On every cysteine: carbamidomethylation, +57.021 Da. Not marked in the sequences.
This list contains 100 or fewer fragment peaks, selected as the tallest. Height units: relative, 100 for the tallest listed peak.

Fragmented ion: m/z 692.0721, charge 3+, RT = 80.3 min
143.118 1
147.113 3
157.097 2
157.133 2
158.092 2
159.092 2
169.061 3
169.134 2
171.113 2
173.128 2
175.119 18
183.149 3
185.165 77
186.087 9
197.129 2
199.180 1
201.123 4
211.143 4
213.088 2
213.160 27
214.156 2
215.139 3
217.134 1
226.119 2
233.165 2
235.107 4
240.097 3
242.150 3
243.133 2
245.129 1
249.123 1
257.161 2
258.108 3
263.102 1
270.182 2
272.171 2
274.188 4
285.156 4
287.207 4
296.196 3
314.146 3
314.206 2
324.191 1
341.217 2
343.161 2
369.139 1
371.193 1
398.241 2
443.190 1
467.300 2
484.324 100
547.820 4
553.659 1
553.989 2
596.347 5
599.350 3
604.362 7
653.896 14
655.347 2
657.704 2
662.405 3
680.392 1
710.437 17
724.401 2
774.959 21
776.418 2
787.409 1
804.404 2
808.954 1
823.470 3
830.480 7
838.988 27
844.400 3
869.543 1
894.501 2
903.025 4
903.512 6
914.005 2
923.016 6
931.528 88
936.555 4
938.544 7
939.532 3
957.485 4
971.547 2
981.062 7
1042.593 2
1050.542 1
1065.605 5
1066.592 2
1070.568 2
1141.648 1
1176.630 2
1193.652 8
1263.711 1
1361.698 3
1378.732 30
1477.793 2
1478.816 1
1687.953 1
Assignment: LVGQQEIVLRPLEDPLVR - 99%
Mods: none | Calculated monoisotopic mass: 2073.1946 Da | Precursor error: -0.1 ppm | Explained intensity: 74% | Bonds covered: 14 of 17 | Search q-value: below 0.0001 | Taxon: Myxococcus xanthus | Order not fixed by the main ion series: R10-E13
Fragment ions: 157.10 [int. VG], 158.09 [y1-NH3], 175.12 [y1], 183.15 [int. PL-CO], 185.17 [a2], 186.09 [int. GQ], 211.14 [int. PL], 213.09 [int. DP], 213.16 [b2], 215.14 [int. EI-CO], 240.10 [int. QE-H2O], 243.13 [int. EI], 257.16 [y2-NH3], 258.11 [int. QE], 270.18 [b3], 274.19 [y2], 285.16 [int. VGQ], 314.15 [int. GQQ], 371.19 [int. QEI], 398.24 [b4], 443.19 [int. GQQE], 467.30 [y4-NH3], 484.32 [y4], 547.82 [y9(2+)], 599.35 [y5], 604.36 [y10(2+)], 653.90 [y11(2+)], 655.35 [b6], 710.44 [y12(2+)], 774.96 [y13(2+)], 823.47 [y7-H2O], 830.48 [y14-NH3(2+)], 838.99 [y14(2+)], 894.50 [y15-NH3(2+)], 903.03 [y15(2+)], 923.02 [y16-NH3(2+)], 931.53 [y16(2+)], 981.06 [y17(2+)], 1687.95 [b15]

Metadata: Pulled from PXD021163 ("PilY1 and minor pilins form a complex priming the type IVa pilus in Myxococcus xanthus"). Sample from Myxococcus xanthus DK 1622. The digestion used trypsin. Run on Q Exactive.